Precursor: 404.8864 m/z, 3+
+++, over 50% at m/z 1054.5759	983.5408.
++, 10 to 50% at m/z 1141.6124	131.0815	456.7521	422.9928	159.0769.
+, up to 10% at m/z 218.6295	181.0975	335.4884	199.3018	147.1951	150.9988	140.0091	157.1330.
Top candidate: ASAALQQDRPR [0.90]
Share of listed intensity explained: 78% | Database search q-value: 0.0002 | Species: Trichoplusia ni | Precursor neutral mass: 1211.637 Da | Order not fixed by the main ion series: L5-R11
Assignments:
ion	m/z
y9	1054.5759
y8	983.5408
y10	1141.6124
a2	131.0815
y7²⁺	456.7521
b2	159.0769

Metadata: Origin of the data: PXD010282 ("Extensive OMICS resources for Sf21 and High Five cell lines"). Species listed for the study: Spodoptera frugiperda and Trichoplusia ni. Conditions of this sample: strain: High Five; material: cells; extract: tryptic peptides, high pH reversed-phase prefractionated; method: MaxQuant Andromeda peak list, HCD FTMS. The sample was digested using trypsin. Multiply charged fragments may be listed at their singly charged m/z, since the data were charge-deconvoluted.